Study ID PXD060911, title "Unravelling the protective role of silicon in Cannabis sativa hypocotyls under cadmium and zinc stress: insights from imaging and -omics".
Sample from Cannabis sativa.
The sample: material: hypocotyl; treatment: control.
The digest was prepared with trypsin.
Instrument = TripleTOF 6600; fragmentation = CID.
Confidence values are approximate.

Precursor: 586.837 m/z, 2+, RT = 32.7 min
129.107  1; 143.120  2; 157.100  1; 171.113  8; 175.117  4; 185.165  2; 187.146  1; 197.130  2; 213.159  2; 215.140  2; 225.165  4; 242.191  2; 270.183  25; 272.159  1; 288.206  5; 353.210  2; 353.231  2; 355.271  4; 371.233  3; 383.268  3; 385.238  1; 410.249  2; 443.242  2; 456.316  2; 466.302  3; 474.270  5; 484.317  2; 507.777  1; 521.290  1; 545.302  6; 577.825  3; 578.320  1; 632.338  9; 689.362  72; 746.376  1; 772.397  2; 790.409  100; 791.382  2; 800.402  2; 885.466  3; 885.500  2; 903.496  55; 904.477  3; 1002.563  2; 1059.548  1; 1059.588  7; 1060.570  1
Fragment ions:
175.117 y1
288.206 y2
474.270 y4
545.302 y5
632.338 y6
689.362 y7
790.409 y8
903.496 y9
1002.563 y10
1059.588 y11
171.113 b2
270.183 b3
383.268 b4
484.317 b5
885.466 b10
772.397 y8-H2O
443.242 y9-H2O^2
521.290 y11-H2O^2
466.302 b5-H2O
143.120 a2
242.191 a3
355.271 a4
456.316 a5
577.825 p-H2O^2
578.320 p-NH3^2
157.100 int GV
185.165 int VL-CO
187.146 int LT-CO
197.130 int LT-H2O
213.159 int VL
215.140 int LT
272.159 int LTG
371.233 int GVLT
Candidates: {"LGVLTGSAGEIR": "confident, 99%"}
PTMs: none
Elemental formula: C50H89N15O17
Bond coverage: 10 of 11
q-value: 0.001
Measured neutral mass: 1171.659 Da
Stretches of unproven order: G9-E10